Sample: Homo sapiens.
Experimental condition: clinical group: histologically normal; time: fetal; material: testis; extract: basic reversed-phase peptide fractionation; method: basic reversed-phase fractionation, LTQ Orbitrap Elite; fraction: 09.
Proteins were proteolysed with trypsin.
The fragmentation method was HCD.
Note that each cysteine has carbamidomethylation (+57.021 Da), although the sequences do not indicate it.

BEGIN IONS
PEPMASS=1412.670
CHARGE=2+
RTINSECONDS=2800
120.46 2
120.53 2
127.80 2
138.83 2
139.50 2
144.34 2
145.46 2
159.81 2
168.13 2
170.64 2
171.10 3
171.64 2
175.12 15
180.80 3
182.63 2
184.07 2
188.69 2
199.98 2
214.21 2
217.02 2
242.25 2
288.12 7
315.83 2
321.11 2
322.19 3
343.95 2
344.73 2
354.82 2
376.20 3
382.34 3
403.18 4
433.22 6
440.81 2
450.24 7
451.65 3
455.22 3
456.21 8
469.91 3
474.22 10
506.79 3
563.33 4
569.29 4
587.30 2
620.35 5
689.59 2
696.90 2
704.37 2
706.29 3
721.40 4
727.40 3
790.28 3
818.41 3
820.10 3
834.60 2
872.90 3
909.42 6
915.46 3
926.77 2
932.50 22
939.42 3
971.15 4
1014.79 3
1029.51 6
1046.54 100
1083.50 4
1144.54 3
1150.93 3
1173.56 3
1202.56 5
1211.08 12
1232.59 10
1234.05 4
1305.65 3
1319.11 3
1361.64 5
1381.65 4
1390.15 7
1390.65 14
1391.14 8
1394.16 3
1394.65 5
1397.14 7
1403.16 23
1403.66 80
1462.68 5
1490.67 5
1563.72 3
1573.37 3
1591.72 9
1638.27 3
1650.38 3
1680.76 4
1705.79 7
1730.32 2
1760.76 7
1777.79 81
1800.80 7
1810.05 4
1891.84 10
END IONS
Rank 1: SVSEALASFNGNREEADNPNTGIGAFR via the M+1 peak (90%)
PTMs: none | Molecular formula: C118H183N37O44 | Matched intensity: 72% | Cleavages seen: 17 of 26 | Protein match: LIX1-like protein (LIX1L, Q8IVB5) | Residues: 190-216 | Taxon: Homo sapiens | Observed mass: 2823.325 Da (M+1 peak) | Residues the ladder does not order: S1-V2, S3-E4, S8-N10, G11-R13, A16-D17, P19-N20, G24-A25
Interpreted peaks:
1046.54: y10
1777.79: b17
1403.66: precursor-17^2
1403.16: precursor-18^2
932.50: y9
175.12: y1
1211.08: y23^2
1891.84: b18
1232.59: y12
474.22: b5
1591.72: b15
456.21: b5-18
288.12: SEA internal
1800.80: y17-17
450.24: y4
1760.76: b17-17
433.22: y4-17
1029.51: y10-17
909.42: y17^2
1462.68: b14
1490.67: y14
620.35: y6
1202.56: y23-17^2
1361.64: y13
1083.50: y20^2
563.33: y5
721.40: y7
569.29: b6-18
403.18: b4
818.41: y8-17
322.19: y2
1319.11: y25^2
915.46: y9-17
376.20: y3-17
1144.54: y11-17
587.30: b6
704.37: y7-17